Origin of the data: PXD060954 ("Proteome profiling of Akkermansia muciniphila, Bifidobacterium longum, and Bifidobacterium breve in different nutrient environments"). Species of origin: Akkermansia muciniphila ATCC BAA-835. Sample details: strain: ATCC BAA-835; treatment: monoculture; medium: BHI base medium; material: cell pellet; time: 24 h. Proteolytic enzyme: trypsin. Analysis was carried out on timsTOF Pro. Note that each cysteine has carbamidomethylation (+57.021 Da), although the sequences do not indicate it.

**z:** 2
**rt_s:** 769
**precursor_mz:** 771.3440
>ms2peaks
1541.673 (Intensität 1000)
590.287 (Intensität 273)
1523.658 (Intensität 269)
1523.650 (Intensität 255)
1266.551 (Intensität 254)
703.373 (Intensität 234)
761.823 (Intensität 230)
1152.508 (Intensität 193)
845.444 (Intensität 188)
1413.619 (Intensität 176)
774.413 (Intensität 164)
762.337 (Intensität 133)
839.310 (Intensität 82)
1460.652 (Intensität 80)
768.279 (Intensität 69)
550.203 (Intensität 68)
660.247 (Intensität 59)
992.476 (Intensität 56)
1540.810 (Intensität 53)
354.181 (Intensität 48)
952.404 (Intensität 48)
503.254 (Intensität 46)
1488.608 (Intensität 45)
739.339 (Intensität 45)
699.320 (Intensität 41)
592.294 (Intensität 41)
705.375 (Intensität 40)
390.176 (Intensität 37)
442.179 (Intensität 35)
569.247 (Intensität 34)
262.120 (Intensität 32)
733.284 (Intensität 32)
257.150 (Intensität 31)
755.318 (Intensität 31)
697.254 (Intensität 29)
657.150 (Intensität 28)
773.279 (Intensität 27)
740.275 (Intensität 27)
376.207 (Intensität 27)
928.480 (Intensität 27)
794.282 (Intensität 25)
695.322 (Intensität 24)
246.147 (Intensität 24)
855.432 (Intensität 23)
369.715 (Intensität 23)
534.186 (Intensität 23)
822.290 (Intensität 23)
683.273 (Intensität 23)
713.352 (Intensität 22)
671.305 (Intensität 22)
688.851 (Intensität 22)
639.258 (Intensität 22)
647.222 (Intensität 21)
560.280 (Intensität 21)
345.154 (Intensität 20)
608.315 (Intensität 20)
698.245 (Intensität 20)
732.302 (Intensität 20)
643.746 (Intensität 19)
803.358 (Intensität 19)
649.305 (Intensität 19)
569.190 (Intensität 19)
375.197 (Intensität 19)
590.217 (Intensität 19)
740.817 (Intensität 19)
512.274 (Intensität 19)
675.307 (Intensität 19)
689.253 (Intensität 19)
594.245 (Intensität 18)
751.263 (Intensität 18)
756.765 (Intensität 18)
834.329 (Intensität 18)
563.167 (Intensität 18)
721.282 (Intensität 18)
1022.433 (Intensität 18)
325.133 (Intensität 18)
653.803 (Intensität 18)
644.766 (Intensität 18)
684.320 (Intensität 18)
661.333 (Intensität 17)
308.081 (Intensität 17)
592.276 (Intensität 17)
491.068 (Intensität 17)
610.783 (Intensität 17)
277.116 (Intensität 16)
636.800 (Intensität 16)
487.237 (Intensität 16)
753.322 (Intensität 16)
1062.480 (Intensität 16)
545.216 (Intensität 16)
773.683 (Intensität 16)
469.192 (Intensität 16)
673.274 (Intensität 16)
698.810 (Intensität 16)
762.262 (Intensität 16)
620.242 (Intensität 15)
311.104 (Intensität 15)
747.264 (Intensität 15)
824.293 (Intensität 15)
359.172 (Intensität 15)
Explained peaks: 375.197 [y3], 390.176 [b4], 503.254 [y4], 550.203 [b5], 590.287 [y5], 698.810 [y12-NH3^2], 703.373 [y6], 739.339 [p-CH4SO^2], 751.263 [b7-NH3], 762.337 [p-H2O^2], 768.279 [b7], 774.413 [y7], 822.290 [b8-NH3], 839.310 [b8], 845.444 [y8], 928.480 [y9-CH4SO], 952.404 [b9], 992.476 [y9], 1152.508 [y10], 1266.551 [y11], 1413.619 [y12], 1541.673 [p]
ID: GAFNCM(+15.99)AALSQEAR, probability 99%
Theoretical neutral mass: 1540.6762 Da
Matched intensity: 56%
Bond coverage: 10 of 13
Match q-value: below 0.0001
Protein: threonine ammonia-lyase (Amuc_0585, B2UPE5)
Observed mass: 1540.673 Da